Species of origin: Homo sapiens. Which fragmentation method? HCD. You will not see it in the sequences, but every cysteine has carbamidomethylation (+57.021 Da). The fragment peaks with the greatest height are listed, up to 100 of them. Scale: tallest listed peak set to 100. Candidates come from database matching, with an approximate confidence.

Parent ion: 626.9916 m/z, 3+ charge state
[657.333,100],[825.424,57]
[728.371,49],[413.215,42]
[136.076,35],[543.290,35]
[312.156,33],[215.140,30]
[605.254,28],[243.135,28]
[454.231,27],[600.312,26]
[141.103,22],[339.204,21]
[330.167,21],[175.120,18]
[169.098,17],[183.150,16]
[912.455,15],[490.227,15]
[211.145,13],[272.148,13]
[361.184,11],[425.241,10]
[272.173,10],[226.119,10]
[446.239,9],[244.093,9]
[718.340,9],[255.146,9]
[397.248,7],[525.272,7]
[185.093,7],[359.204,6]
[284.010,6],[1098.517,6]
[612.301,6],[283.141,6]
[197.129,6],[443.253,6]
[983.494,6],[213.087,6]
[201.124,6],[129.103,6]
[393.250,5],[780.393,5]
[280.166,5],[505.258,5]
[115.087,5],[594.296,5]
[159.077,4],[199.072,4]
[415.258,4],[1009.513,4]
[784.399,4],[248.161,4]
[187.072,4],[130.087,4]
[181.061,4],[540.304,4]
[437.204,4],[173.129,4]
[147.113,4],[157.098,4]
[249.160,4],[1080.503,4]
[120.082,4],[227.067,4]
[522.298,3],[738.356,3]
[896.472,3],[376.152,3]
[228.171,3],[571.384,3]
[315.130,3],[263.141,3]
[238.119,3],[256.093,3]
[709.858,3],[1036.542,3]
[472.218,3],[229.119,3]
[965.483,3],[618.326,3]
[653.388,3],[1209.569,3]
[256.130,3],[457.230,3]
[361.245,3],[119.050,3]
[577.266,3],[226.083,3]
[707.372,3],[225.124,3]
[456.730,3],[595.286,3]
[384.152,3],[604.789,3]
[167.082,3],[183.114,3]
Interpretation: LESLPLQDASPAGGPSSPR - very high
Formula: C80H131N23O29
Precursor mass error: +2.5 ppm
Matched intensity: 76%
Bonds covered: 17 of 18
Protein: Tumor necrosis factor receptor superfamily member 8 (TNFRSF8, P28908)
Observed mass: 1877.953 Da
Order not fixed by the main ion series: L1-E2
Fragment assignments:
141.103,internal PA-CO
157.098,internal SP-CO
159.077,internal AS
167.082,internal SP-H2O
169.098,internal PA
173.129,internal SL-CO
175.120,y1
183.114,internal SL-H2O
183.150,internal LP-CO
185.093,internal SP
187.072,internal DA
201.124,internal SL
211.145,internal LP
215.140,a2
225.124,b2-H2O
226.119,internal PAG
238.119,internal ASP-H2O
243.135,b2
244.093,internal QD
255.146,y2-NH3
256.130,internal ASP
263.141,y5-H2O 2+
272.148,y5 2+
272.173,y2
283.141,internal PAGG
312.156,b3-H2O
315.130,internal QDA
330.167,b3
339.204,internal PLQ
359.204,y3
413.215,y9 2+
415.258,a4
425.241,b4-H2O
443.253,b4
446.239,y4
454.231,internal PLQD
456.730,y10 2+
457.230,y10 2+ M+1
522.298,b5-H2O
525.272,internal PLQDA
540.304,b5
543.290,y5
600.312,y6
604.789,y13-H2O 2+
612.301,internal PLQDAS
653.388,b6
657.333,y7
709.858,y15-H2O 2+
728.371,y8
825.424,y9
896.472,b8
912.455,y10
965.483,y11-H2O
983.494,y11
1036.542,b10-H2O
1080.503,y12-H2O
1098.517,y12